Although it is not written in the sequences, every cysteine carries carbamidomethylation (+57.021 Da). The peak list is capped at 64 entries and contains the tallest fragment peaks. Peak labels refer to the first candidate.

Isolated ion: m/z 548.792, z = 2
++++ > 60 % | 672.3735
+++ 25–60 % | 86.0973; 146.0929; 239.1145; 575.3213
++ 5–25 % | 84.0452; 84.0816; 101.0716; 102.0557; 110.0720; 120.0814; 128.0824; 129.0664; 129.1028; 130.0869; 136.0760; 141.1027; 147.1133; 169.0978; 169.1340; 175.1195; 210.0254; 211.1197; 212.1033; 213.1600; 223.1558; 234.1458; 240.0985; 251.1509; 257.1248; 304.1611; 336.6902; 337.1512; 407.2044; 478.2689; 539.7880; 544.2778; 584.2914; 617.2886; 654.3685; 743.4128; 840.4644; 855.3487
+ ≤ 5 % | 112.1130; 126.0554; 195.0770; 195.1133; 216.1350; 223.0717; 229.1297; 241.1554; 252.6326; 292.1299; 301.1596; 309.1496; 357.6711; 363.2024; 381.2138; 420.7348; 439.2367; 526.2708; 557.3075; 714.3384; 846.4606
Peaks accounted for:
y1 +K 147.11
y2 +S 234.15
y3 +F 381.21
y4 +P 478.27
y5 +P 575.32
y6 +P 672.37
y6 2+ 336.69
y7 +A 743.41
y8 +P 840.46
y8 2+ 420.73
b2 +QQ 257.12
y1-H2O 129.10
y1-NH3 130.09
y2-H2O 216.14
y3-H2O 363.20
y5-H2O 557.31
y6-H2O 654.37
b2-H2O 239.11
b2-NH3 240.10
b3-NH3 337.15
b4-H2O 407.20
a1 101.07
a2 229.13
parent-H2O 2+ 539.79
int PA-CO 141.10
int PA 169.10
int PP 195.11
int PPPF 439.24
int PPPFS 526.27
immonium Q-NH3 84.05
immonium K-NH3 84.08
immonium F 120.08
Call: QQPAPPPFSK
Confidence in the match: secure, 99%
Close rivals: n/a
Molecular formula: C51H77N13O14 | Matched intensity: 62% | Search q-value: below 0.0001 | Precursor neutral mass: 1095.569 Da

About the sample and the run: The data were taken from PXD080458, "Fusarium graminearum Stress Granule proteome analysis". The sample was obtained from Fusarium graminearum. Digestion of the proteins employed trypsin. What were the spectra measured on? Q Exactive.